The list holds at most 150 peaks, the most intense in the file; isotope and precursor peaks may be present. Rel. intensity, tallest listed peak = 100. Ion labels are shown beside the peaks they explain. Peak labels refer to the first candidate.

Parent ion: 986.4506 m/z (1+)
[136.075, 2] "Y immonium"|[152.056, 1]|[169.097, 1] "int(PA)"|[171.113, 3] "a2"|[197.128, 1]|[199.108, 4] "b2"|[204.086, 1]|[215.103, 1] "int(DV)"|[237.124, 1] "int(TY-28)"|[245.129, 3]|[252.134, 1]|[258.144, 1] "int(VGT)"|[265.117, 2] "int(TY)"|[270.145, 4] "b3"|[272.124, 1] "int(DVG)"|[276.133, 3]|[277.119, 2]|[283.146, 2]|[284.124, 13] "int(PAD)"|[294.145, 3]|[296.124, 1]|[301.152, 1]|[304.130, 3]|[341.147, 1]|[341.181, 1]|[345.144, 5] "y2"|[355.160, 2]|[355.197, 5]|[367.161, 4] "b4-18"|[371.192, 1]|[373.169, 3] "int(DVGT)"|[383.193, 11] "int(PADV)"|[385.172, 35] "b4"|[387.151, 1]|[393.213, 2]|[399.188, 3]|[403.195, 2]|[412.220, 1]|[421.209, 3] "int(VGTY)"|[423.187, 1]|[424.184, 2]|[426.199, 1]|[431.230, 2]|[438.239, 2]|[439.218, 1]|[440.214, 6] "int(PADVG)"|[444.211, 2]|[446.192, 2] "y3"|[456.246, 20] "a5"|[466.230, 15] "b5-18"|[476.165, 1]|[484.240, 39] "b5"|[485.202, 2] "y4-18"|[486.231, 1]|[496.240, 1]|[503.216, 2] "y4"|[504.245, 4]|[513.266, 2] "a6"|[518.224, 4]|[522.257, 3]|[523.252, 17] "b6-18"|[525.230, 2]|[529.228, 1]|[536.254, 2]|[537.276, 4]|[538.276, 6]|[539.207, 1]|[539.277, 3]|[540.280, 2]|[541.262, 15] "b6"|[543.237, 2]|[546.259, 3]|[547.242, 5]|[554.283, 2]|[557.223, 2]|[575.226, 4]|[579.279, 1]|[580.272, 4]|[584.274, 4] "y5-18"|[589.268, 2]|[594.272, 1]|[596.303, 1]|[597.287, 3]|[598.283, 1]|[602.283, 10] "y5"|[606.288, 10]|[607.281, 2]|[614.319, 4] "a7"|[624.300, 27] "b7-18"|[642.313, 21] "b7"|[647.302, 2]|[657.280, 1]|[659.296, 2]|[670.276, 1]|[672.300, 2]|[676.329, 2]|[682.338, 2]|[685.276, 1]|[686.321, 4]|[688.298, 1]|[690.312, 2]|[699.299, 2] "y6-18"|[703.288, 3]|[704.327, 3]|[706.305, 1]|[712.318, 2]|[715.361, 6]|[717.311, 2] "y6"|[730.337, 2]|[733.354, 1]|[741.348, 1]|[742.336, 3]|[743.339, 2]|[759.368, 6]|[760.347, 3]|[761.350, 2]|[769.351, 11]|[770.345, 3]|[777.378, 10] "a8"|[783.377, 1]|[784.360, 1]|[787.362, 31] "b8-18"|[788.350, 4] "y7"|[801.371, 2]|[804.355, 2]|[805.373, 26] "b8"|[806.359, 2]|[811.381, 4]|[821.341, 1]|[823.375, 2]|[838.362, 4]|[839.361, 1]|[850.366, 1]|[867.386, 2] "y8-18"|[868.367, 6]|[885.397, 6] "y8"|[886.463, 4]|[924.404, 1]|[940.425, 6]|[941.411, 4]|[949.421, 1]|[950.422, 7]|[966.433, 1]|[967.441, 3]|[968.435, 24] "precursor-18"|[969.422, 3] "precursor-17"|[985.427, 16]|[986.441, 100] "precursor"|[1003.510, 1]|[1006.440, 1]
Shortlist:
1. TPADVGTYY, probability 99%
Modified residues: none
Formula: C45H63N9O16
Calculated mass: 985.4393 Da
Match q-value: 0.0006

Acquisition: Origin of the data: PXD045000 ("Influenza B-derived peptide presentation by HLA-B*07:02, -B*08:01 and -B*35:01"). Sampled organism(s): Homo sapiens. Sample details: strain: C1R.B*35:01; material: B-lymphoblastoid cells; genotype: transfected with HLA-B*35:01; treatment: uninfected; extract: HLA class I peptides immunopurified with W6/32 antibody; fraction: pool 3. The spectra come from peptides that were not subjected to protease digestion. The spectra were recorded on Q Exactive.